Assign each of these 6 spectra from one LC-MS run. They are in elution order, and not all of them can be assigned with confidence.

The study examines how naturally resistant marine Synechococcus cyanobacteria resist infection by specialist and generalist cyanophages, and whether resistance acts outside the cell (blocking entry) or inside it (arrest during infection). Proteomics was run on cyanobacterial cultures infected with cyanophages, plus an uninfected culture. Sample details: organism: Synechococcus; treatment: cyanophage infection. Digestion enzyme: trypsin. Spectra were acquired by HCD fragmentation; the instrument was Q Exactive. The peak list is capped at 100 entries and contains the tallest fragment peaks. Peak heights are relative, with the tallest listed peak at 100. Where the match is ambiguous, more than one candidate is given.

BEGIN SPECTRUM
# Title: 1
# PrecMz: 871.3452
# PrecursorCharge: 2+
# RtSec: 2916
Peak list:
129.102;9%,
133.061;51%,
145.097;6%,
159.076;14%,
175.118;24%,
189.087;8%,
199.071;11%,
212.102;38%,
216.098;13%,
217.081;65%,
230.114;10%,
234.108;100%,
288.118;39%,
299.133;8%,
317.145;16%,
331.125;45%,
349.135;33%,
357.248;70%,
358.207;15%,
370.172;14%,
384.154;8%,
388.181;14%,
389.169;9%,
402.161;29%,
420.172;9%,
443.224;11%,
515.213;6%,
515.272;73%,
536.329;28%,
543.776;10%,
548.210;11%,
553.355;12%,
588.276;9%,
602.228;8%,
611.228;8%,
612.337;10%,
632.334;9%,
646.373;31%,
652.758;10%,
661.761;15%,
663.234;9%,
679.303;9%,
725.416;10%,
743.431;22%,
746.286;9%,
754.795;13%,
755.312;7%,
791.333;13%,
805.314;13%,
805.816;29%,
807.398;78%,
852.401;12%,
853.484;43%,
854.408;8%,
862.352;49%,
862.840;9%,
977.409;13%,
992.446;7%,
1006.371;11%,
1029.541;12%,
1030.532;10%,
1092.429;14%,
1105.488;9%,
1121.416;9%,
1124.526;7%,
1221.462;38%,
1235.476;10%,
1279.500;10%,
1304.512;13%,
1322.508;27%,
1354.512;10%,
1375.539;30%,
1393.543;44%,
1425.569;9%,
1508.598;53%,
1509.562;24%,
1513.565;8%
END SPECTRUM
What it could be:
* ASASAC[Carbamidomethyl]DKADDETADTN | 99%
Marked peaks: 234.108 = y2, 217.081 = y2-NH3, 1508.598 = b15, 133.061 = y1, 862.352 = precursor-H2O^2, 331.125 = y3-H2O, 1393.543 = b14, 288.118 = int TAD, 212.102 = b3-H2O, 1221.462 = b12, 349.135 = y3, 1375.539 = b14-H2O, 402.161 = y4-H2O, 1322.508 = b13, 317.145 = b4, 661.761 = b13^2, 159.076 = b2, 370.172 = b5-H2O, 1092.429 = b11, 388.181 = b5, 805.314 = b16^2, 977.409 = b10, 216.098 = y2-H2O, 791.333 = b8, 1304.512 = b13-H2O, 754.795 = b15^2, 548.210 = b6, 1354.512 = y12, 230.114 = b3, 652.758 = b13-H2O^2, 420.172 = y4, 389.169 = int TADT, 663.234 = b7, 862.840 = precursor-NH3^2, 1425.569 = y13, 746.286 = b15-NH3^2, 602.228 = b12-H2O^2, 611.228 = b12^2, 299.133 = b4-H2O

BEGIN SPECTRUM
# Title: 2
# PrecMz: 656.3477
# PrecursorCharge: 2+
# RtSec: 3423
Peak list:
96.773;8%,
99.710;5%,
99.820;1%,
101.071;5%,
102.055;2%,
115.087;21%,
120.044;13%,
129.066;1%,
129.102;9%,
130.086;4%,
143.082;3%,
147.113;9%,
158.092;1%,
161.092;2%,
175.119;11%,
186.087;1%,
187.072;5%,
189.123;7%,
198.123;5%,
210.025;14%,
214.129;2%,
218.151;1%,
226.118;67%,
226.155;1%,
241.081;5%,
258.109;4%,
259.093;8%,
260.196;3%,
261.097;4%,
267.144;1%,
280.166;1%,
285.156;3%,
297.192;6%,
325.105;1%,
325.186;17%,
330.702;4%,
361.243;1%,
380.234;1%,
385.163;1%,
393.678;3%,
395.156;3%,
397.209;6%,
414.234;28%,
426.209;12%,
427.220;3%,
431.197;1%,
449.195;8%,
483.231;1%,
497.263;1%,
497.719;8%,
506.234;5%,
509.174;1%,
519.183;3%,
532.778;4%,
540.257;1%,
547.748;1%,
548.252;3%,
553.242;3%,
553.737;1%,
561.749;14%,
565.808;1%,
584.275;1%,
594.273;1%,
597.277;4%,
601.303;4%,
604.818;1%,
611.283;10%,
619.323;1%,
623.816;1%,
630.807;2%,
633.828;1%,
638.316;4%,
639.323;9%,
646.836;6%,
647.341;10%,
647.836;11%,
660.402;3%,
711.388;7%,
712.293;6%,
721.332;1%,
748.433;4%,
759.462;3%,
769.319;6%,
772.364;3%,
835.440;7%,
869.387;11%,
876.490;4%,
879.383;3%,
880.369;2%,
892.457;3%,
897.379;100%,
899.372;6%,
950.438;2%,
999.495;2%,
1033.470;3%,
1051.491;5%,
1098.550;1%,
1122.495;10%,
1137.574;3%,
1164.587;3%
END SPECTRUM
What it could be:
* [Carbamidomethyl]-RVNIGNPGSGQR | 35%
Marked peaks: 647.836 = precursor-NH3^2, 175.119 = y1, 647.341 = precursor-H2O^2, 711.388 = b6, 101.071 = immonium Q, 601.303 = y6, 772.364 = y8, 1137.574 = b11, 214.129 = b1, 999.495 = y10, 584.275 = y6-NH3, 158.092 = y1-NH3

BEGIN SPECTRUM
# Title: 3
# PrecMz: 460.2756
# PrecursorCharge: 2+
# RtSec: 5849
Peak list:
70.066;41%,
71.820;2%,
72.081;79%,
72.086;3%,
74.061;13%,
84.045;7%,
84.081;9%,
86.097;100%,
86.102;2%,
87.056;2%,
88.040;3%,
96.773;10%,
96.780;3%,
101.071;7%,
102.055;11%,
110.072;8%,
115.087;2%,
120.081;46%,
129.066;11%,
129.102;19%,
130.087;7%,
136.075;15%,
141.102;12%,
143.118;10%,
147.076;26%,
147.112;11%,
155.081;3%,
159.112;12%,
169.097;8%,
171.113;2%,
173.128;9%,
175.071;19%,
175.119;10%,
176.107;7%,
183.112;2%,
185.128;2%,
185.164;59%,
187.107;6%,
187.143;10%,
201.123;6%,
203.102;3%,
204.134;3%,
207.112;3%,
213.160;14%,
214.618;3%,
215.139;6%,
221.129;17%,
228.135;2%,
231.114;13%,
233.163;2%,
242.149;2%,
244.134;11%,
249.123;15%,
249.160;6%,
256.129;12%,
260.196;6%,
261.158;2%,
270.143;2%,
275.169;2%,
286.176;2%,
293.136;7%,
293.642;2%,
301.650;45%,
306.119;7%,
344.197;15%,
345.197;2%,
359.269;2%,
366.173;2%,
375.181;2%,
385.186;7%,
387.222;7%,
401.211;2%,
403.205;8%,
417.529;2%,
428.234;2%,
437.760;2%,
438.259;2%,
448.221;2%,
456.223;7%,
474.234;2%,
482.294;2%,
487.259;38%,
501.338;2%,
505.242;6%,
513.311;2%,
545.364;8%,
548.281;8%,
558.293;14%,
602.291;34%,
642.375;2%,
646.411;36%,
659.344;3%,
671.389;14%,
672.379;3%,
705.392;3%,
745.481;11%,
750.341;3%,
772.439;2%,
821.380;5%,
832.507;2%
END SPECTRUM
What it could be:
* SSVTSVVLK | 95%
Marked peaks: 86.097 = immonium L/I, 72.081 = immonium V, 646.411 = y6, 147.076 = a2, 175.071 = b2, 129.102 = y1-H2O, 74.061 = immonium T, 256.129 = b3-H2O, 147.112 = y1, 745.481 = y7, 84.081 = immonium K-NH3, 545.364 = y5, 387.222 = int VTSV, 130.087 = y1-NH3, 260.196 = y2, 832.507 = y8, 286.176 = int SVV

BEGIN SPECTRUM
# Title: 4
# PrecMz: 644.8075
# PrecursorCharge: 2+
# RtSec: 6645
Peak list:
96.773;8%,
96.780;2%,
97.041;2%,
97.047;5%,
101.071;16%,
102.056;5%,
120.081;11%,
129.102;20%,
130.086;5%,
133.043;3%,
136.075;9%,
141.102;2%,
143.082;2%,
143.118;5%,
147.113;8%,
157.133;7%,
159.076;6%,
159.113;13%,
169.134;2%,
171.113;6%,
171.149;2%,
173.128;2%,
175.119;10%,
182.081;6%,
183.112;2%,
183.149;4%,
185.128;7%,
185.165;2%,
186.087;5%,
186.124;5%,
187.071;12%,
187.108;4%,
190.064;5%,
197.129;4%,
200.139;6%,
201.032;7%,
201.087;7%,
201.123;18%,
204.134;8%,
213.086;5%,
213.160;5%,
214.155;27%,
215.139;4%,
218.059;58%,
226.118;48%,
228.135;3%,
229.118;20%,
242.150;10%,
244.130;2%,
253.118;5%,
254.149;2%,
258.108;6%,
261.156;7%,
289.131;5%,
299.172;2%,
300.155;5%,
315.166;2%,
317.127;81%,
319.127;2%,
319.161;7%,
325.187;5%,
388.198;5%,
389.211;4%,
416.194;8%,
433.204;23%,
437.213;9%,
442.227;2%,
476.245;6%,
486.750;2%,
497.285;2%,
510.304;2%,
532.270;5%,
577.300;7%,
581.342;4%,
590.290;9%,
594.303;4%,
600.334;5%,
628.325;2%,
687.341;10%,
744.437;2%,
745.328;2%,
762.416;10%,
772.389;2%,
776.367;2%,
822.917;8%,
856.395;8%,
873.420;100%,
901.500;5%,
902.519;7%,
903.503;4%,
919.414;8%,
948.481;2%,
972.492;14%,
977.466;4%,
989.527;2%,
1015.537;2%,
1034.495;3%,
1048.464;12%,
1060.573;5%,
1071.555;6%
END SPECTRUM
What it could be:
* GC[Carbamidomethyl]VVPWNSGANK | 99%
Marked peaks: 873.420 = y8, 317.127 = b3, 218.059 = b2, 129.102 = y1-H2O, 972.492 = y9, 437.213 = y8^2, 590.290 = y6, 416.194 = b4, 147.113 = y1, 856.395 = y8-NH3, 261.156 = y2, 476.245 = y5, 1071.555 = y10, 388.198 = a4, 130.086 = y1-NH3, 190.064 = a2, 289.131 = a3, 389.211 = y4, 133.043 = immonium C(cam), 486.750 = y9^2, 776.367 = y7, 244.130 = y2-NH3, 315.166 = y3-NH3

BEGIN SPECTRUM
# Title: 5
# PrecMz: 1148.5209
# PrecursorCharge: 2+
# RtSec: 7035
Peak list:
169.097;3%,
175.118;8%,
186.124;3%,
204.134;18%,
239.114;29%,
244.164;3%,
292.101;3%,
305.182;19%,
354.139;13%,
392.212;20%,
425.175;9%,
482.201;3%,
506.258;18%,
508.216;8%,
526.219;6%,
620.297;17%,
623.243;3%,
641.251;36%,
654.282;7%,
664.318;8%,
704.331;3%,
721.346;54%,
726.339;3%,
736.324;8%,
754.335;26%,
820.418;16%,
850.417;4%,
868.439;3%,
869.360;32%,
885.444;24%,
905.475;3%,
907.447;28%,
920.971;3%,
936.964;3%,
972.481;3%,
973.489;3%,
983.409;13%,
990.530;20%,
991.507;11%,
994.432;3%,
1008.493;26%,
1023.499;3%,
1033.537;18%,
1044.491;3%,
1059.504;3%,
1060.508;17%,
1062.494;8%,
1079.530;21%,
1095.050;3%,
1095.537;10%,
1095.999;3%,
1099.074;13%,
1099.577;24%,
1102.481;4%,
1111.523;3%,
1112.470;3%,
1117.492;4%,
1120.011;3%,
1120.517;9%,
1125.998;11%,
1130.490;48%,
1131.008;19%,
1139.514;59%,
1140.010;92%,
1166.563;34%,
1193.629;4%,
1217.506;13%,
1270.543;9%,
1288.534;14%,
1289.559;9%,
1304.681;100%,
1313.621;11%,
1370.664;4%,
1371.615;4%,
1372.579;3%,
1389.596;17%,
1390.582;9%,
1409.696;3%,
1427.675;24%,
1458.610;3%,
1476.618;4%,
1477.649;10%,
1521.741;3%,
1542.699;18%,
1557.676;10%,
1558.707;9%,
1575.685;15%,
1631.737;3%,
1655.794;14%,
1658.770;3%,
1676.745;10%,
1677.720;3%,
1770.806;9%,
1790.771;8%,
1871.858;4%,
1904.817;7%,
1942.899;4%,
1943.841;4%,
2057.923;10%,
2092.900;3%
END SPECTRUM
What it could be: not identified

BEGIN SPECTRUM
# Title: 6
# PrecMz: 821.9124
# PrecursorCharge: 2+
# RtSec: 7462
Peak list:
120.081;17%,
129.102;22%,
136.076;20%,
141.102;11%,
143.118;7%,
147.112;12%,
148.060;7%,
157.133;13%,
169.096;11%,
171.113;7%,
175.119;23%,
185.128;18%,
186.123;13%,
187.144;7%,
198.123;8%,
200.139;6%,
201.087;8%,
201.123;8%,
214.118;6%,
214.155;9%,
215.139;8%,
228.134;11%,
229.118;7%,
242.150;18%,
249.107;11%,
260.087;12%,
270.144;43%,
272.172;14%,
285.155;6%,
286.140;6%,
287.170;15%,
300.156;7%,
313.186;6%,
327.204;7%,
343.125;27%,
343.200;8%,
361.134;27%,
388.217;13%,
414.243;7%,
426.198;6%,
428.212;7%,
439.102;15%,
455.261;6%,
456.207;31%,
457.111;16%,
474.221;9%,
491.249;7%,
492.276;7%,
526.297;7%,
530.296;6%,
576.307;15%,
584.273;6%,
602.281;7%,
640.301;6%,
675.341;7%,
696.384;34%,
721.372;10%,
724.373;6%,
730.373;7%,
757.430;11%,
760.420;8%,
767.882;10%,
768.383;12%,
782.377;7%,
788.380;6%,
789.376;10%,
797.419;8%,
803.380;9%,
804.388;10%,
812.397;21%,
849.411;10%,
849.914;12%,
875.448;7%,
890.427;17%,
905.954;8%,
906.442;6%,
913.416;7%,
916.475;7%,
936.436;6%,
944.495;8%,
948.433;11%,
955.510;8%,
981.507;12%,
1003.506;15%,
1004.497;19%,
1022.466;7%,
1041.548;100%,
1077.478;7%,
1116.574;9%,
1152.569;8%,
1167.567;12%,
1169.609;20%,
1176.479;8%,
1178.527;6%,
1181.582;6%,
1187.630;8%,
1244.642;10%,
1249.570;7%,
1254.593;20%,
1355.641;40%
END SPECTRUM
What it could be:
* [Carbamidomethyl]-SDTIQPFTPGGAPAAR | 55%
* SD[Carbamidomethyl]TIQPFTPGGAPAAR | 15%
Marked peaks (top candidate): 1041.548 = y11, 696.384 = y8, 456.207 = b4-H2O, 343.125 = b3-H2O, 361.134 = b3, 175.119 = y1, 1169.609 = y12, 120.081 = immonium F, 576.307 = y12-H2O^2, 260.087 = b2, 474.221 = b4, 343.200 = int TIQ, 944.495 = y10, 1152.569 = y12-NH3, 797.419 = y9, 602.281 = b5, 414.243 = y4, 584.273 = b5-H2O